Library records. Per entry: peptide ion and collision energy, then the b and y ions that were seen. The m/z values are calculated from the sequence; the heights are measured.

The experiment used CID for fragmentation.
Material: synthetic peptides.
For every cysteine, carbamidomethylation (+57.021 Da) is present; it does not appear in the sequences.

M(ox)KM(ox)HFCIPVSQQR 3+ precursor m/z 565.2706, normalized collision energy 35
175.119[2][y1] 276.138[2][b2] 303.178[3][y2] 354.154[2][b5(2+)] 357.698[30][y6(2+)]
414.240[3][y7(2+)] 423.173[2][b3] 431.236[4][y3] 434.169[12][b6(2+)] 490.711[67][b7(2+)]
494.256[5][y8(2+)] 518.268[24][y4] 539.238[7][b8(2+)] 560.232[2][b4] 588.772[7][b9(2+)]
617.337[10][y5] 632.288[3][b10(2+)] 636.319[2][y10(2+)] 696.317[3][b11(2+)] 707.300[1][b5]
709.837[4][y11(2+)] 714.389[100][y6] 760.346[3][b12(2+)] 773.885[2][y12(2+)] 827.473[5][y7]
867.331[2][b6] 980.415[14][b7] 987.504[2][y8]

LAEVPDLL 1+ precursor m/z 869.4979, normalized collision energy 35
314.171[2][b3] 413.239[6][b4] 457.266[100][y4] 510.292[3][b5] 556.334[9][y5]
625.319[3][b6] 685.377[4][y6] 738.403[61][b7]

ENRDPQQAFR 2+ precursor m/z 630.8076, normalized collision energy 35
322.187[2][y2] 393.224[4][y3] 400.194[4][b3] 470.218[2][b8(2+)] 509.265[4][y8(2+)]
515.221[69][b4] 521.283[4][y4] 566.286[84][y9(2+)] 612.274[36][b5] 746.394[100][y6]
861.421[7][y7] 939.428[4][b8] 1086.496[4][b9]

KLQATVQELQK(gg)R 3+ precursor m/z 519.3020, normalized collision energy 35
175.119[10][y1] 185.626[1][b3(2+)] 242.186[14][b2] 271.668[3][b5(2+)] 273.161[4][y3(2+)]
321.203[5][b6(2+)] 329.703[26][y4(2+)] 370.245[14][b3] 385.232[24][b7(2+)] 394.225[9][y5(2+)]
417.257[39][y2] 441.282[34][b4] 449.753[72][b8(2+)] 458.254[20][y6(2+)] 506.295[18][b9(2+)]
507.788[73][y7(2+)] 542.330[20][b5] 545.315[100][y3] 558.312[4][y8(2+)] 570.325[7][b10(2+)]
593.831[18][y9(2+)] 641.398[55][b6] 658.399[82][y4] 691.394[22][b11(2+)] 714.402[48][y11(2+)]
769.457[19][b7] 787.442[40][y5] 898.499[40][b8] 915.501[6][y6] 1011.583[4][b9]
1014.569[1][y7]

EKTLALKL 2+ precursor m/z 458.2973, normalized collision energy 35
132.102[4][y1] 222.663[21][y4(2+)] 258.145[12][b2] 260.197[48][y2] 279.205[4][y5(2+)]
329.729[2][y6(2+)] 359.193[11][b3] 373.281[30][y3] 392.750[38][b7(2+)] 393.776[41][y7(2+)]
444.318[52][y4] 472.277[4][b4] 543.314[4][b5] 557.402[33][y5] 656.398[19][b6]
658.450[100][y6] 784.493[27][b7] 786.545[2][y7]

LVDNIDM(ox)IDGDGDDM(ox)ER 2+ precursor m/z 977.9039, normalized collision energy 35
304.162[1][y2] 328.187[1][b3] 442.230[8][b4] 451.197[7][y3] 555.314[18][b5]
566.224[13][y4] 670.341[12][b6] 681.251[7][y5] 700.751[3][y12(2+)] 738.272[56][y6]
757.293[4][y13(2+)] 814.314[15][y14(2+)] 817.376[13][b7] 853.299[18][y7] 871.828[33][y15(2+)]
910.321[87][y8] 921.362[3][y16(2+)] 930.460[34][b8] 1025.348[100][y9] 1045.487[44][b9]
1102.509[6][b10] 1138.432[41][y10] 1217.535[31][b11] 1274.557[3][b12] 1285.467[35][y11]
1389.584[8][b13] 1400.494[95][y12] 1504.611[7][b14] 1513.578[11][y13] 1627.621[3][y14]
1651.646[2][b15] 1742.648[5][y15] 1780.689[4][b16]

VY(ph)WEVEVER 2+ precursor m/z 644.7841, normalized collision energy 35
304.162[14][y2] 316.174[4][y5(2+)] 343.105[50][b2] 380.695[1][y6(2+)] 403.230[17][y3]
473.735[8][y7(2+)] 529.185[27][b3] 532.273[61][y4] 595.250[26][y8(2+)] 631.341[43][y5]
658.227[25][b4] 757.296[27][b5] 760.384[27][y6] 886.338[12][b6] 946.463[100][y7]
985.407[13][b7] 1114.449[9][b8] 1189.493[9][y8]

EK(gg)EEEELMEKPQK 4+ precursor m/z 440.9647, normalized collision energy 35
147.113[4][y1] 186.598[2][b2(2+)] 251.119[4][b3(2+)] 254.139[2][y6(3+)] 275.171[1][y2]
291.834[15][y7(3+)] 315.640[17][b4(2+)] 334.848[5][y8(3+)] 372.224[33][y3] 377.862[11][y9(3+)]
380.705[89][y6(2+)] 444.683[1][b6(2+)] 463.890[6][y11(3+)] 496.229[2][b11(3+)] 500.319[8][y4]
501.230[100][b3] 538.915[6][b12(3+)] 544.603[9][y12(3+)] 566.745[99][b8(2+)] 629.362[18][y5]
630.273[34][b4] 631.266[21][b9(2+)] 695.332[8][y11(2+)] 759.316[1][b5] 760.402[4][y6]
816.401[2][y12(2+)] 888.358[1][b6]

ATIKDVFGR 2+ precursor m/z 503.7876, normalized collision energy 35
232.140[4][y2] 361.203[24][y6(2+)] 379.209[16][y3] 417.745[48][y7(2+)] 468.269[20][y8(2+)]
478.277[44][y4] 529.298[16][b5] 593.304[100][y5] 628.366[8][b6] 721.399[52][y6]
834.483[12][y7]

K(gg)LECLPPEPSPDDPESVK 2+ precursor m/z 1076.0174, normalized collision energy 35
333.213[2][y3] 356.229[3][b2] 485.272[4][b3] 559.309[46][y5] 645.302[5][b4]
674.336[11][y6] 697.328[3][y13(2+)] 739.353[1][b12(2+)] 758.387[74][b5] 855.439[6][b6]
886.415[12][y8] 898.406[1][y16(2+)] 952.492[1][b7] 953.430[1][b16(2+)] 954.948[2][y17(2+)]
973.447[2][y9] 1002.965[5][b17(2+)] 1081.535[4][b8] 1199.543[1][y11] 1265.620[6][b10]
1296.595[9][y12] 1393.648[100][y13] 1477.699[8][b12] 1506.732[4][y14] 1592.726[31][b13]
1666.763[4][y15] 1795.805[2][y16] 1818.821[2][b15]

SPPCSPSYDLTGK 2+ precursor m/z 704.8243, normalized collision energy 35
282.145[2][b3] 305.182[3][y3] 418.266[5][y4] 442.175[5][b4] 529.208[6][b5]
533.293[2][y5] 612.782[100][y11(2+)] 661.308[54][y12(2+)] 696.356[7][y6] 783.388[2][y7]
876.356[1][b8] 880.441[29][y8] 967.473[21][y9] 991.383[4][b9] 1104.467[2][b10]
1127.504[10][y10] 1205.514[2][b11] 1224.557[54][y11]

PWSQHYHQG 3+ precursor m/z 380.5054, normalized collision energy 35
204.098[14][y2] 284.139[14][b2] 318.648[39][b5(2+)] 321.143[10][y5(2+)] 341.157[5][y3]
371.171[9][b3] 400.180[3][b6(2+)] 428.688[53][y7(2+)] 468.709[100][b7(2+)] 499.230[8][b4]
504.220[22][y4] 521.728[57][y8(2+)] 532.738[1][b8(2+)] 636.289[2][b5] 641.279[4][y5]
799.352[4][b6]

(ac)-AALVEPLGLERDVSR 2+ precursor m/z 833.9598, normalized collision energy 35
262.151[1][y2] 298.176[15][b3] 361.219[27][y3] 397.245[10][b4] 466.251[3][y8(2+)]
476.246[9][y4] 522.793[1][y9(2+)] 526.287[3][b5] 571.320[100][y10(2+)] 632.347[10][y5]
635.841[3][y11(2+)] 685.375[5][y12(2+)] 741.917[5][y13(2+)] 761.390[2][y6] 777.436[5][y14(2+)]
793.445[1][b8] 931.496[3][y8] 1044.580[2][y9] 1141.632[10][y10] 1191.673[4][b11]
1270.675[3][y11] 1306.700[52][b12] 1369.743[2][y12] 1405.769[3][b13] 1492.801[8][b14]